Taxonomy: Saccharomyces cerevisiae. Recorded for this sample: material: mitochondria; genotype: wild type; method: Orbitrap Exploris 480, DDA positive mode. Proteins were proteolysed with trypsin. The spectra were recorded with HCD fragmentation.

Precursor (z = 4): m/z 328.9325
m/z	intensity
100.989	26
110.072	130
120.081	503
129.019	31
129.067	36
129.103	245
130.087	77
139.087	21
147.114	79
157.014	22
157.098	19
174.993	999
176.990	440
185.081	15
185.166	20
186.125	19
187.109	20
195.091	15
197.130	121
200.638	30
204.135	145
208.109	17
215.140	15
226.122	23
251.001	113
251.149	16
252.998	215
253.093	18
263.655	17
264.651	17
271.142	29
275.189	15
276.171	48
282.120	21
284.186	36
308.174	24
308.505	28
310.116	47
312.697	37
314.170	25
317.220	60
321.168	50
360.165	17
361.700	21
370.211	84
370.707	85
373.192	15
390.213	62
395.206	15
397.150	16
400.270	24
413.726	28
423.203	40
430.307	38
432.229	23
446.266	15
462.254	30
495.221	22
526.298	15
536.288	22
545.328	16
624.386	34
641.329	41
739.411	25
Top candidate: FKNPSN(+0.98)GHIIGK
Assignment confidence: near certain, 99%
Mods: deamidation on N6 | Elemental formula: C59H93N17O17 | Calculated mass: 1311.6935 Da | Bond coverage: 10 of 11
Fragment matches: 110.072: immonium H | 120.081: immonium F | 129.103: y1-H2O | 130.087: y1-NH3 | 147.114: y1 | 186.125: y2-H2O | 187.109: y2-NH3 | 204.135: y2 | 276.171: b2 | 284.186: y5++ | 308.174: internal GHI | 308.505: y9+++ | 310.116: internal N(+0.98)GH | 312.697: y6++ | 317.220: y3 | 361.700: y7-NH3++ | 370.211: y7++ | 373.192: b3-NH3 | 390.213: b3 | 397.150: internal SN(+0.98)GH | 413.726: y8++ | 423.203: internal N(+0.98)GHI | 430.307: y4 | 462.254: y9++ | 624.386: y6 | 739.411: y7